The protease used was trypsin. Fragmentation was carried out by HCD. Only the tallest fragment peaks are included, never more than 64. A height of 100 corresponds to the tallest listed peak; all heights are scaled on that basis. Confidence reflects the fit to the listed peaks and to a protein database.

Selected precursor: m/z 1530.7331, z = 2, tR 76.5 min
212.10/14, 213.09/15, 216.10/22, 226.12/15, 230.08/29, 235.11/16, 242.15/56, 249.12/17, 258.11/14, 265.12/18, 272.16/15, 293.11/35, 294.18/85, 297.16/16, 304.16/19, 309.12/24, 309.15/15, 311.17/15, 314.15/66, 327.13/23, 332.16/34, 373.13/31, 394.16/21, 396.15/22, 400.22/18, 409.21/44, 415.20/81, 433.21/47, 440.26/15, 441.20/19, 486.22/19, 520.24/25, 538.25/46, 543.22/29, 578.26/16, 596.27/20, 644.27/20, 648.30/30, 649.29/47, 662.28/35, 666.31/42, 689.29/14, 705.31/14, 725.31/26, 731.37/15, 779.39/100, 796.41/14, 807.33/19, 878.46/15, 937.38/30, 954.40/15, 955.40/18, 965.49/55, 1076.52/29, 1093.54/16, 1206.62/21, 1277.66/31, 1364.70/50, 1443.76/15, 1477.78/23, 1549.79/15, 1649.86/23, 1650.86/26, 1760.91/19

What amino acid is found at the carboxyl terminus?
K, that is, lysine.

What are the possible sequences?
NDPSFTYEETVQTAISALQSVLQEDFK
Confidence: near certain, 99%

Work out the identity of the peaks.
y6 at 779.39, y2 at 294.18, int PSF-H2O at 314.15, int LQ at 242.15, y8 at 965.49, y12 at 1364.70, y5-NH3 at 649.29, int PSFT at 433.21, y4 at 538.25, y3 at 409.21, y5 at 666.31, int YE at 293.11, b6 at 662.28, int PSF at 332.16, int QED at 373.13, y11 at 1277.66, y5-H2O at 648.30, b2 at 230.08, b5-H2O at 543.22, y9-NH3 at 1076.52, int PSFTYE at 725.31, y15 M+1 at 1650.86, y4-H2O at 520.24, b3-H2O at 309.12, y15 at 1649.86, b3 at 327.13, y13 at 1477.78, b4-H2O at 396.15, int QS at 216.10, y10 at 1206.62, int PSFTY at 596.27, b6-H2O at 644.27, int LQED at 486.22, b7-H2O at 807.33, y16-NH3 at 1760.91, int TY at 265.12, int VQTA at 400.22, int FT at 249.12, y9 at 1093.54, int SF at 235.11, y7 at 878.46, int DP at 213.09, int AIS at 272.16, int QE at 258.11